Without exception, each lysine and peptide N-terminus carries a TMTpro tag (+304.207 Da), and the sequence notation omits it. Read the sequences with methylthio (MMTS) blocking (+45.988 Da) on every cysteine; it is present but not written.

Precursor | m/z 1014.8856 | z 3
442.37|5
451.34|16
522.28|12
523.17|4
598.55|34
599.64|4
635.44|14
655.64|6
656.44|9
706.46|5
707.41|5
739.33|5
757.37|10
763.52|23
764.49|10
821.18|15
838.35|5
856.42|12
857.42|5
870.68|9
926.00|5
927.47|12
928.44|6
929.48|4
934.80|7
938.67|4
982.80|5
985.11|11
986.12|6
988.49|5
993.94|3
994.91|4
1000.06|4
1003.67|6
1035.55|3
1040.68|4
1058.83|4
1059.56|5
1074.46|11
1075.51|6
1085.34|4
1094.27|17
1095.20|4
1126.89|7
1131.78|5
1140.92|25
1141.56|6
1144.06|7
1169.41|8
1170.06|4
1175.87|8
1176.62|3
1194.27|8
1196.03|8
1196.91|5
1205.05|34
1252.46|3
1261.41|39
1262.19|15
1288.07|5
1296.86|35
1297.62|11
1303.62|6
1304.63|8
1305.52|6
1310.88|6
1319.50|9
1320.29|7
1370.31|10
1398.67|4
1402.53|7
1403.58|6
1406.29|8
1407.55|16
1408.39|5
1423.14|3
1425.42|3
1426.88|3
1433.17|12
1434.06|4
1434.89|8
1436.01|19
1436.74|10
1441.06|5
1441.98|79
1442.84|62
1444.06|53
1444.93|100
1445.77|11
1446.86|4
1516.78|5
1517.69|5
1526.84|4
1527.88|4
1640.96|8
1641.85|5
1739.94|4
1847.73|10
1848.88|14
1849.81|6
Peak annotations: 451.34 = y1, 522.28 = y2, 523.17 = y2 13C, 598.55 = y6 2+, 635.44 = y3, 706.46 = y4, 739.33 = b4-H2O, 757.37 = b4, 763.52 = y5, 764.49 = y5 13C, 821.18 = y10 2+, 856.42 = b5, 857.42 = b5 13C, 870.68 = y11 2+, 927.47 = b6, 928.44 = b6 13C, 985.11 = y13 2+, 1058.83 = y14 2+, 1074.46 = b7, 1075.51 = b7 13C, 1094.27 = y15 2+, 1140.92 = b15 2+, 1169.41 = b16 2+, 1194.27 = y17 2+, 1205.05 = b17 2+, 1261.41 = b18 2+, 1296.86 = b19 2+, 1303.62 = b9, 1310.88 = y7, 1319.50 = y19 2+, 1516.78 = b11, 1517.69 = b11 13C, 1526.84 = y9, 1527.88 = y9 13C, 1640.96 = y10, 1641.85 = y10 13C, 1739.94 = y11, 1847.73 = b14
Candidates:
* TCTTVAFTQVNSEDKGALAK, 0.99
Mods: only the fixed ones | Monoisotopic mass: 3041.6347 Da | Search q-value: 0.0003 | From protein: Large ribosomal subunit protein eL8 (RPL7A, P62424) | Protein's organism: Homo sapiens | Order taken from the database: C2-T3, T8-Q9, S12-E13

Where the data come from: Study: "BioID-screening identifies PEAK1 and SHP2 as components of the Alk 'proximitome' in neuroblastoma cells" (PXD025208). Sample: Homo sapiens. Conditions of this sample: strain: neuroblastoma cell line expressing inducible ALK-BirA*; material: cells; extract: streptavidin pull-down of biotinylated proteins. Enzyme used for proteolysis: trypsin. Fragmentation: CID; instrument: Orbitrap Fusion Lumos. Fragment m/z values are accurate only to about 0.5.